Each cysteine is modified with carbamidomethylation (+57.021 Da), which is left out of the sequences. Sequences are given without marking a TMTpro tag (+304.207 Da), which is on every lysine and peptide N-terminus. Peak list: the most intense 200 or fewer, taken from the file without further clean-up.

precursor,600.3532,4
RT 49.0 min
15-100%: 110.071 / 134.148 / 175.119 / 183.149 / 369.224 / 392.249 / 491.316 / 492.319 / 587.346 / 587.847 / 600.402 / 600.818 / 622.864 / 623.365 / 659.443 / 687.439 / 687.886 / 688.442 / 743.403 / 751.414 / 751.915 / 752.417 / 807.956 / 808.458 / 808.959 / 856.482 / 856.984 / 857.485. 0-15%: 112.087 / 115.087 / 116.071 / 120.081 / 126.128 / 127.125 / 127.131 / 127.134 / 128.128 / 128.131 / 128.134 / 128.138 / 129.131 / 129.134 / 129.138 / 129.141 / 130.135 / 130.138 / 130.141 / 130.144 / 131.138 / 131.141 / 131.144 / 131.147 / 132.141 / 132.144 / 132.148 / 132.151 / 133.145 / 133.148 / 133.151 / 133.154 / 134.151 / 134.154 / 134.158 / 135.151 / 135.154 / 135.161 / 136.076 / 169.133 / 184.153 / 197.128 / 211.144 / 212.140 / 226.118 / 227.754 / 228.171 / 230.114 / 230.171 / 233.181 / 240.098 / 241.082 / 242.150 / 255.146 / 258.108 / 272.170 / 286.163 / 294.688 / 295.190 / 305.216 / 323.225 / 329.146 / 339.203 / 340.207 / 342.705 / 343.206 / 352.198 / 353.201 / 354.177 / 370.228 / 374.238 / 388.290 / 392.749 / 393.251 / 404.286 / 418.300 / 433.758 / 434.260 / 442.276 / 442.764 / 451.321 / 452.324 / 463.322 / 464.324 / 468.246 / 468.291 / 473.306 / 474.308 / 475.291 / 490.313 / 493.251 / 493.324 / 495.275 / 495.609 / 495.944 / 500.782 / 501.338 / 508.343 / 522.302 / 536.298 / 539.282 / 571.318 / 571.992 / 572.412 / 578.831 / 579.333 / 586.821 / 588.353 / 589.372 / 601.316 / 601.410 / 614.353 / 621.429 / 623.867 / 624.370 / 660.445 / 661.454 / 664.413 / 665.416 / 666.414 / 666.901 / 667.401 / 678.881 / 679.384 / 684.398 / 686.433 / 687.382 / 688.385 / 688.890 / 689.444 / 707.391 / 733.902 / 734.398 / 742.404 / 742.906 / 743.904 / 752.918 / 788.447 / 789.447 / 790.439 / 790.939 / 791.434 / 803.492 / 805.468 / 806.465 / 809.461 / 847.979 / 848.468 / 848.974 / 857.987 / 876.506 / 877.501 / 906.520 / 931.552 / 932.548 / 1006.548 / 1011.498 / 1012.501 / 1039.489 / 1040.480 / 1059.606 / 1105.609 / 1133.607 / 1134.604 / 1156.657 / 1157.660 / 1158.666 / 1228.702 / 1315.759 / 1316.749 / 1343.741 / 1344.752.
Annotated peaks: b2 491.32; y13++ 13C 751.92; b4 687.44; y13++ 751.41; PL-CO internal 183.15; y11++ 13C 623.37; y13++ 13C2 752.42; y11++ 622.86; y15++ 856.48; y10++ 13C 587.85; b2 13C 492.32; y10++ 587.35; b4 13C 688.44; b1 392.25; y13-NH3++ 13C 743.40; y3 369.22; a4 659.44; tag reporter 134.15; y1 175.12; y14++ 807.96; tag reporter 132.15; y6 664.41; y13-NH3++ 742.91; y11++ 13C2 623.87; y3-NH3 352.20; tag reporter 133.15; tag reporter 127.13; PL internal 211.14; tag reporter 132.14; tag reporter 133.15; tag reporter 130.14; tag reporter 131.14; y12++ 687.38; tag reporter 130.14; tag reporter 133.15; tag reporter 132.14; tag reporter 133.15; y10++ 13C2 588.35; tag reporter 131.14; tag reporter 134.15; tag reporter 128.13; tag reporter 131.15; tag reporter 130.14; tag reporter 135.15; tag reporter 134.15; tag reporter 129.13; tag reporter 126.13; tag reporter 128.13; tag reporter 134.16; tag reporter 132.15; b2-H2O 473.31; tag reporter 127.13; tag reporter 128.13; tag reporter 128.14; tag reporter 135.15; PLQ internal 339.20; tag reporter 129.14; tag reporter 129.14; tag reporter 135.16; y6 13C 665.42; a2 463.32; y10-NH3 13C 1157.66; tag reporter 129.13; tag reporter 127.13; a4 13C 660.45; cleaved tag 305.22; tag reporter 131.14; tag reporter 130.14; PL-CO internal 13C 184.15; VPVP internal 393.25; y13++ 13C3 752.92; QE internal 258.11; y10-NH3 1156.66; y13-NH3++ 13C2 743.90; VP-CO internal 169.13; b4 13C2 689.44; LQ internal 242.15; y10-NH3++ 578.83; y10-NH3++ 13C 579.33; y3 13C 370.23; PQ internal 226.12; imm. R-NH3 112.09; y11++ 13C3 624.37; y2-NH3 255.15; PLQE internal 468.25; y10-NH3 13C2 1158.67; y13-H2O++ 742.40; VP internal 197.13; a2 13C 464.32; y7-NH3 803.49; y8-NH3 931.55; PLQ internal 13C 340.21; QEA internal 329.15; y3-NH3 13C 353.20; y2 272.17; b2 13C2 493.32; y11-NH3++ 614.35; QE-H2O internal 240.10; y6 13C2 666.41; b2-H2O 13C 474.31; a4 13C2 661.45; y8-NH3 13C 932.55; QE-CO internal 230.11; y9-NH3 1059.61; y4 468.29; PLQEA internal 539.28; PQQ internal 354.18
Possible peptides:
  SVPVPLQEAPQQRPVVPPR (confidence 99%)
Theoretical neutral mass: 2397.3817 Da
Precursor mass error: +0.8 ppm
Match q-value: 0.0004
Protein's organism: Homo sapiens
Measured neutral mass: 2397.384 Da
Order not fixed by the main ion series: P3-V4, P10-R13, P14-V15

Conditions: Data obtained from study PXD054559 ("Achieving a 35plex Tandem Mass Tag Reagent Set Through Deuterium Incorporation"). Source species: Homo sapiens. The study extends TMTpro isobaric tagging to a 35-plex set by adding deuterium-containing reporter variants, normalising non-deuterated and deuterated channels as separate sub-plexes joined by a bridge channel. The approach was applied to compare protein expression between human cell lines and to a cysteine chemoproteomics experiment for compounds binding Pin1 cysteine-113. Peptides were generated by digestion with trypsin. The data were collected using HCD fragmentation.